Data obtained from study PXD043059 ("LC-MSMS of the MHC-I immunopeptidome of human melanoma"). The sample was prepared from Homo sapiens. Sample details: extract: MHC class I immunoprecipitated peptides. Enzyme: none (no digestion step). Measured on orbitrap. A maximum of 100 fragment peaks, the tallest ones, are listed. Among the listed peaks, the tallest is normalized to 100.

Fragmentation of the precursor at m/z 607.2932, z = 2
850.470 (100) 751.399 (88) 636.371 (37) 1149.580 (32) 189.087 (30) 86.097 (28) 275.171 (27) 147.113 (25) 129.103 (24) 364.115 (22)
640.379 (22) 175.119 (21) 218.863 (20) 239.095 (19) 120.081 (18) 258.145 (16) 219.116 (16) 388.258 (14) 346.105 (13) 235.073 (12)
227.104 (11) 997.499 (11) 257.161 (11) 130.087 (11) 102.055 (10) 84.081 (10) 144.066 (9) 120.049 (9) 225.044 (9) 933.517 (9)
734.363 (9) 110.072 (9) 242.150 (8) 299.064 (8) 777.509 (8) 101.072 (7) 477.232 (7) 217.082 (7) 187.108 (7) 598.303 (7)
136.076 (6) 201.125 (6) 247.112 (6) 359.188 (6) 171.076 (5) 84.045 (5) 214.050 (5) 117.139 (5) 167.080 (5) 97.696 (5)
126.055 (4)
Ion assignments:
84.05,Imm-Q-NH3
84.08,Imm-K-NH3
86.10,Imm-L/I
101.07,Imm-Q
120.08,Imm-F
129.10,y1-H2O
130.09,y1-NH3
147.11,y1
189.09,a2
217.08,b2
219.12,int. M[Oxidation]V-CO
242.15,int. LQ
247.11,int. M[Oxidation]V
257.16,y2-H2O
258.15,y2-NH3
275.17,y2
346.11,b3-H2O
364.12,b3
388.26,y3
477.23,int. DTFL
636.37,y5
734.36,y6-NH3
751.40,y6
850.47,y7
997.50,y8
Ranked matches:
1. DTM[Oxidation]VDTFLQK [firm, 99%]
Monoisotopic mass: 1212.5696 Da; Intensity explained: 67%; Cleavages seen: 7 of 9; Protein: Polyamine-modulated factor 1 (PMF1, Q6P1K2); Measured neutral mass: 1212.572 Da; Residues the ladder does not order: D1-T2, T6-F7